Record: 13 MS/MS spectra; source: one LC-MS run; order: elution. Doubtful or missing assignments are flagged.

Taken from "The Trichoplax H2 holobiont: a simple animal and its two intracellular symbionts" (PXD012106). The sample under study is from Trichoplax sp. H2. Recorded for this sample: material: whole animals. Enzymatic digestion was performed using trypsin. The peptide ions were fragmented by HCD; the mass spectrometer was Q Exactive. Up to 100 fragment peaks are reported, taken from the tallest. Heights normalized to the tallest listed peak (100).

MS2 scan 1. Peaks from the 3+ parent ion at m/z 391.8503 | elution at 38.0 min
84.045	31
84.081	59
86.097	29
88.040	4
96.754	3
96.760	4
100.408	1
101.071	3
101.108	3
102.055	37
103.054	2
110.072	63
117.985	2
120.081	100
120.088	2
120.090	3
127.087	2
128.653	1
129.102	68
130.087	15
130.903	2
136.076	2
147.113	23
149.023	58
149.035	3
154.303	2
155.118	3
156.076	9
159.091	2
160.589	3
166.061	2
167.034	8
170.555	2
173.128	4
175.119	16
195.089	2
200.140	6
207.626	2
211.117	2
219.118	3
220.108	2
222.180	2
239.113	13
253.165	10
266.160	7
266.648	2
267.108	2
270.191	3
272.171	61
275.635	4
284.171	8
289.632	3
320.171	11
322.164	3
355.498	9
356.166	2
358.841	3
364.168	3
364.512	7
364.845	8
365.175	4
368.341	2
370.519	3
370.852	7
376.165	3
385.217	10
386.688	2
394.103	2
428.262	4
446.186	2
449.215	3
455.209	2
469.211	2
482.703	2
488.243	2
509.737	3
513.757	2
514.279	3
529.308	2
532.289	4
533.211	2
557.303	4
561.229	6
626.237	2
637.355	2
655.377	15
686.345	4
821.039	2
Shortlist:
1. M[+15.9949]VHEEFTHK, probability 0.60
Peaks accounted for: imm(E-H2O) = 84.045, imm(K-NH3) = 84.081, imm(K) = 101.108, imm(E) = 102.055, imm(H) = 110.072, imm(F) = 120.081, y1-H2O = 129.102, y1-NH3 = 130.087, y1 = 147.113, a2 = 219.118, y2-H2O = 266.160, y4^2 = 266.648, y2 = 284.171, b3-CH4SO = 320.171, y5-H2O^2 = 322.164, parent-CH4SO^3 = 370.519, y3 = 385.217, y6-H2O^2 = 386.688, b4-CH4SO = 449.215, y7-H2O^2 = 455.209, y8^2 = 513.757, y4-H2O = 514.279, y4 = 532.289

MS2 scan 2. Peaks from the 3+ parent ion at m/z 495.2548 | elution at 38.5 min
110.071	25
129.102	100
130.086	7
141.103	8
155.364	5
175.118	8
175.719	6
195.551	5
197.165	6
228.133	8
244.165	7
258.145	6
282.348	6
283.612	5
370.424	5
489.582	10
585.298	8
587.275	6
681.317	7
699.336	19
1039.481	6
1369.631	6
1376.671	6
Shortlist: no peptide assigned

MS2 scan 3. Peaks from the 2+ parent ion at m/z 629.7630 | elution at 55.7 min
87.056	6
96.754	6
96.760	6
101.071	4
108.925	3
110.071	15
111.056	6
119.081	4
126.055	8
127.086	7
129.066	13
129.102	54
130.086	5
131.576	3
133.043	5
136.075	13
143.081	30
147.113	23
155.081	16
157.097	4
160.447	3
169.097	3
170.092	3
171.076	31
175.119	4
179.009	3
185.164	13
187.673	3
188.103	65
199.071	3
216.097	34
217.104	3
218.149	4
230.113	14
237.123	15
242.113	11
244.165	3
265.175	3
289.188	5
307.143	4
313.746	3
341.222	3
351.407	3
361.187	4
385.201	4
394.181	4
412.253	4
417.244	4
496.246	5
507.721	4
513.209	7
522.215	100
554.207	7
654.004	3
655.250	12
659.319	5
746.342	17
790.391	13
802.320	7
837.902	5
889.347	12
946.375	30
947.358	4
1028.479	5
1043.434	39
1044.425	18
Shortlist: no peptide assigned

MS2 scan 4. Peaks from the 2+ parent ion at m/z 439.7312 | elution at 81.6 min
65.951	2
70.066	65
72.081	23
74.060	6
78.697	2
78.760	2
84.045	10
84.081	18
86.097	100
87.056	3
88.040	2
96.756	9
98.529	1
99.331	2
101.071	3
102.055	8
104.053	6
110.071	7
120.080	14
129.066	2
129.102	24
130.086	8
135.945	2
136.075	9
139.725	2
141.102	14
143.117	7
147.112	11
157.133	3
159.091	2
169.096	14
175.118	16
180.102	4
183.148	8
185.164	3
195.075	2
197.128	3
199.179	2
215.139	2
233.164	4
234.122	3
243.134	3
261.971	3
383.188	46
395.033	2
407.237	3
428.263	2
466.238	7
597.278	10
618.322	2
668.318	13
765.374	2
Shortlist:
1. LPAMYQR, probability 0.80
Peaks accounted for: imm(P) = 70.066, imm(Q-NH3) = 84.045, imm(L/I) = 86.097, imm(Q) = 101.071, imm(M) = 104.053, imm(Y) = 136.075, internal PA-CO = 141.102, internal PA = 169.096, y1 = 175.118, a2 = 183.148, y6^2 = 383.188, y3 = 466.238, y4 = 597.278, y5 = 668.318, y6 = 765.374

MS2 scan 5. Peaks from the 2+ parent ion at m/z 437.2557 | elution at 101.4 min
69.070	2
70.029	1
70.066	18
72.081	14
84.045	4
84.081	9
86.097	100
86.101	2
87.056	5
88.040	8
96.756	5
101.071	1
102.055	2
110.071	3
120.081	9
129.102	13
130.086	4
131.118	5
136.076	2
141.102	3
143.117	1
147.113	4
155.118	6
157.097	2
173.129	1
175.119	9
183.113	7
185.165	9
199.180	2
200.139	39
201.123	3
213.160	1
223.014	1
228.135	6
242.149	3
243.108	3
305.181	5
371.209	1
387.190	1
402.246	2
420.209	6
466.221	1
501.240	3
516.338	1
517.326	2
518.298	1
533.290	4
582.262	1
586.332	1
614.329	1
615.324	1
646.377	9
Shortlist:
1. NILIDGTK, probability 0.80
Peaks accounted for: imm(K-NH3) = 84.081, imm(L/I) = 86.097, a1 = 87.056, imm(D) = 88.040, y1-H2O = 129.102, y1-NH3 = 130.086, y1 = 147.113, a2 = 200.139, b2 = 228.135, y3 = 305.181, internal IDGT = 387.190, y4 = 420.209, y5 = 533.290, y6 = 646.377

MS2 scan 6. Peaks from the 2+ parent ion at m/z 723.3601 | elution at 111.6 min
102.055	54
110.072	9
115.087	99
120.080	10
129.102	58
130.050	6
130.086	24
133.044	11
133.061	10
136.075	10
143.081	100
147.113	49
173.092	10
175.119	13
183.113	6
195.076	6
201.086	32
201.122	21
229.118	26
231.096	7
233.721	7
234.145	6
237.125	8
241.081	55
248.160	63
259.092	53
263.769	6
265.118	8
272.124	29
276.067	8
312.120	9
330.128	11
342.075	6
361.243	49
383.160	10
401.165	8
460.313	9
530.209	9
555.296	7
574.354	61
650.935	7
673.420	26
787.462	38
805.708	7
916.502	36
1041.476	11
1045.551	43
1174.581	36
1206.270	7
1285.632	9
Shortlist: unidentified

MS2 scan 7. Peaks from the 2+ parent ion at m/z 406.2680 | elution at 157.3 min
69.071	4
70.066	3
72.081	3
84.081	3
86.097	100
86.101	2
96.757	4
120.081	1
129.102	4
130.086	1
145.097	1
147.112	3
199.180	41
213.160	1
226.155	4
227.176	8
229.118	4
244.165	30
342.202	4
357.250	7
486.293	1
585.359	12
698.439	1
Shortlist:
1. IIVELPK, probability 0.95
Modifications: none
Intensity explained: 95%
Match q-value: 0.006
Peaks accounted for: imm(P) = 70.066, imm(V) = 72.081, imm(K-NH3) = 84.081, imm(L/I) = 86.097, y1-H2O = 129.102, y1-NH3 = 130.086, y1 = 147.112, a2 = 199.180, internal IV = 213.160, y2-H2O = 226.155, b2 = 227.176, internal VE = 229.118, y2 = 244.165, internal IVE = 342.202, y3 = 357.250, y4 = 486.293, y5 = 585.359, y6 = 698.439

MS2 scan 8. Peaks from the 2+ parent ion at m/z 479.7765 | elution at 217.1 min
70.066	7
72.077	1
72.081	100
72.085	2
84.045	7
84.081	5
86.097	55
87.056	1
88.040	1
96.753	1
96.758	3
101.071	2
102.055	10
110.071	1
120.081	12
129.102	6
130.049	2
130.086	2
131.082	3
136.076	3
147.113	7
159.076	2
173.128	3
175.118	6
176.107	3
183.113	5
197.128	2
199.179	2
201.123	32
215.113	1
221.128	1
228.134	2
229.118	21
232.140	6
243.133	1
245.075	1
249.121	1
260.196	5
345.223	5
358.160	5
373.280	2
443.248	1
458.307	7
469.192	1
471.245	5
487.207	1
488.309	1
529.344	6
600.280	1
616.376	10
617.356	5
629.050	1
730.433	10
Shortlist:
1. EVEELLVK, probability 0.30
2. DIEDIIIK, probability 0.10
Peaks accounted for (best match): imm(V) = 72.081, imm(E-H2O) = 84.045, imm(K-NH3) = 84.081, imm(L/I) = 86.097, a1 = 102.055, y1-H2O = 129.102, y1-NH3 = 130.086, y1 = 147.113, a2 = 201.123, b2 = 229.118, internal EL = 243.133, b3 = 358.160, b4-H2O = 469.192, internal VEEL = 471.245, b4 = 487.207, b5 = 600.280, y6 = 730.433

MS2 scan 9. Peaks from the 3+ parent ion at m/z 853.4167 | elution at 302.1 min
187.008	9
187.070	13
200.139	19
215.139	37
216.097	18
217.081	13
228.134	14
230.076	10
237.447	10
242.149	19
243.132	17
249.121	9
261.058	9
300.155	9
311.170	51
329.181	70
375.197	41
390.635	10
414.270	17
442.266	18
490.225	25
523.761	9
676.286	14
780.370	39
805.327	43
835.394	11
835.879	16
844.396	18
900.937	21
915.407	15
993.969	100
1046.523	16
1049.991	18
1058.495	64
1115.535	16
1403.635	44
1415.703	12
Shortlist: not identified

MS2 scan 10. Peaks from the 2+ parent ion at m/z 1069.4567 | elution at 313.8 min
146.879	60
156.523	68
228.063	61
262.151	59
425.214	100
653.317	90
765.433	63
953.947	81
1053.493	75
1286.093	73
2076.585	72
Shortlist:
1. C[+57.0215]GGTQYRNYSIM[+15.9949]GDQESR, probability 0.50
Peaks accounted for: y2 = 262.151

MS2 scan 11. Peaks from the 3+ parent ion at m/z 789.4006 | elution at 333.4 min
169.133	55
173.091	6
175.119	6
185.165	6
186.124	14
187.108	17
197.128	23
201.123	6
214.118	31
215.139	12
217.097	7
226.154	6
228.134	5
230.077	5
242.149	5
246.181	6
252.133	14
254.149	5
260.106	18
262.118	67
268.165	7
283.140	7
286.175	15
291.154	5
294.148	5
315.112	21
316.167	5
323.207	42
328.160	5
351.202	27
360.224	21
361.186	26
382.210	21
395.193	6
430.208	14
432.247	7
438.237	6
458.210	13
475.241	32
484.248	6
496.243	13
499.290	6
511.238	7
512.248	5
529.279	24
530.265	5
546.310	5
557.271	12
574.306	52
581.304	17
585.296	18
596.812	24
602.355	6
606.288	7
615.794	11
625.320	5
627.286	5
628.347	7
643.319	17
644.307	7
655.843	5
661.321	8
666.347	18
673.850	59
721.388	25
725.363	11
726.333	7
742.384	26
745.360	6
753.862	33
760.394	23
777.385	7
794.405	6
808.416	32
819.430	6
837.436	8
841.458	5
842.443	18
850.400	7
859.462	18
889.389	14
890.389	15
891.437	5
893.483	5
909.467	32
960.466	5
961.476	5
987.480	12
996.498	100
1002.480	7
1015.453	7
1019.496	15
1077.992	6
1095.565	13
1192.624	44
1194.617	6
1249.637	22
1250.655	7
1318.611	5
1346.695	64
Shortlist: unidentified

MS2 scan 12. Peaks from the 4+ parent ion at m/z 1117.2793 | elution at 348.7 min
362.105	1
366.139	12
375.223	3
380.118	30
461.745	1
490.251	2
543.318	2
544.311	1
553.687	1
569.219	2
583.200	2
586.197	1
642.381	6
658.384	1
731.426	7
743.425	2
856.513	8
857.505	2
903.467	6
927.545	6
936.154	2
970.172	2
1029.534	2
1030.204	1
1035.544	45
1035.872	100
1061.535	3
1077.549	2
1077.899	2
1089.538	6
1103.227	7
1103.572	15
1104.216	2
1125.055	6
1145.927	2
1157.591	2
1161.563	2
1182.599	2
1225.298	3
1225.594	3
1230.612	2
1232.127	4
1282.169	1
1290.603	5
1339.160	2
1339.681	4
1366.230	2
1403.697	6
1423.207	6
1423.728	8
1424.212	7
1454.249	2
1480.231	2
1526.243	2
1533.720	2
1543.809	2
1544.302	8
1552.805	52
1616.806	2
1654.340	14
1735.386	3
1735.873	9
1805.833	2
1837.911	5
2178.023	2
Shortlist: not identified

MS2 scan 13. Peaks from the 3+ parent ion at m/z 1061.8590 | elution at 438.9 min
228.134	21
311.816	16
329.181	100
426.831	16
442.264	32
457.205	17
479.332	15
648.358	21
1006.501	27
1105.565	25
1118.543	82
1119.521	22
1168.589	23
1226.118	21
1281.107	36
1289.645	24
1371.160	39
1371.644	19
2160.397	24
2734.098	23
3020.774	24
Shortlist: no reliable match